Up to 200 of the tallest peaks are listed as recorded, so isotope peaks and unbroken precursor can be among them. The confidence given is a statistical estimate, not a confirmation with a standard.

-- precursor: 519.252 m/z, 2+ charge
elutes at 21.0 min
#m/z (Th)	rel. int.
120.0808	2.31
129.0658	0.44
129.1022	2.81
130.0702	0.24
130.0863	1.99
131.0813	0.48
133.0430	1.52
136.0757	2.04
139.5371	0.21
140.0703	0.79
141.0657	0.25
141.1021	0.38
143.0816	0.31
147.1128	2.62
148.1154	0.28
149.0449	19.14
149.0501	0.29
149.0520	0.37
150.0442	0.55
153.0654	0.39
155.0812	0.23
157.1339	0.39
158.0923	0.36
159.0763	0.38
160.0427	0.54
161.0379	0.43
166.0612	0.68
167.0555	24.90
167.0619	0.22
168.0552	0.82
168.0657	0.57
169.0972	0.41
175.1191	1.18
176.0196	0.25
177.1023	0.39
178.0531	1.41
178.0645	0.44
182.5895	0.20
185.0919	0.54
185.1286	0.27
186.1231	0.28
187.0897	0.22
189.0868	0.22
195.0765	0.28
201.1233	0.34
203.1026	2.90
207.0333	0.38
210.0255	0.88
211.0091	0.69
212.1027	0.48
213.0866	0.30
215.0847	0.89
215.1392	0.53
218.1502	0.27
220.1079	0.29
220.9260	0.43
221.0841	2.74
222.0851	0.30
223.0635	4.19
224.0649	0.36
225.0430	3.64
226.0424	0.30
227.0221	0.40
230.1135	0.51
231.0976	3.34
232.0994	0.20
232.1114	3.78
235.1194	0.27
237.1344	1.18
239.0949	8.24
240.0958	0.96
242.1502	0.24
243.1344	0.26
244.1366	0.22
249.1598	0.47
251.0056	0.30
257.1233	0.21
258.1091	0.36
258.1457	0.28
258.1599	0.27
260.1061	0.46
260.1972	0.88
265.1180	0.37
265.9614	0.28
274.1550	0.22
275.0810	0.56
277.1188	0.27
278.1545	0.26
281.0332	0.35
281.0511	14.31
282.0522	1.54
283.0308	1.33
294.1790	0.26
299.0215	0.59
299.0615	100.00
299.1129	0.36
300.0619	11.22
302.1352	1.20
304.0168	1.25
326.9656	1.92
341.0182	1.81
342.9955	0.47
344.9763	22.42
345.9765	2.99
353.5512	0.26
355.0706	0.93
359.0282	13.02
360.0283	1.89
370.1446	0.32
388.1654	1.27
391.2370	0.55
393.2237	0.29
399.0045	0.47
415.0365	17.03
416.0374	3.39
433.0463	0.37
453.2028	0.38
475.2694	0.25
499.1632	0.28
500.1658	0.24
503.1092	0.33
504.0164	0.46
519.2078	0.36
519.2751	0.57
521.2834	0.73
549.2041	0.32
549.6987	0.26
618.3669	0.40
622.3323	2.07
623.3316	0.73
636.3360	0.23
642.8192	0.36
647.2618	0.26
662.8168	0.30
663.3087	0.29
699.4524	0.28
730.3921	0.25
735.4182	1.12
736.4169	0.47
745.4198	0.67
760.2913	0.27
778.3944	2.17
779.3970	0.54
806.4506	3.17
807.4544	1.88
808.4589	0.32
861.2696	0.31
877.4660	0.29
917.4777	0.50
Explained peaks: 147.1128: y1, 260.1972: y2, 391.2370: y3, 618.3669: y5, 778.3944: y6, 877.4660: y7, 260.1061: b2, 647.2618: b5, 129.1022: y1-H2O, 130.0863: y1-NH3, 760.2913: b6-H2O, 133.0430: a1, 232.1114: a2, 148.1154: y1 M+1, 779.3970: y6 M+1
Candidate: C(+57.02)VC(+57.02)NLMIK (prob. 90%)
Mods: carbamidomethylation on C1 and carbamidomethylation on C3
Chemical formula: C42H76N12O12S3
Share of listed intensity explained: 6%
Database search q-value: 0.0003
Source protein: Growth/differentiation factor 9 (GDF9, O60383)
Residues: 174-181
Species: Homo sapiens
Observed mass: 1036.489 Da
Residues whose order the peaks leave open: N4-L5

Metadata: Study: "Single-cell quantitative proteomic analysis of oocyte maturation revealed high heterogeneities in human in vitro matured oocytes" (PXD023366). The origin of the sample is Homo sapiens. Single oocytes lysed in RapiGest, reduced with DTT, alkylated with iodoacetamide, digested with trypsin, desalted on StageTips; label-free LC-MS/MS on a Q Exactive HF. The peptides come from proteins digested with trypsin. Setup: Q Exactive HF, HCD.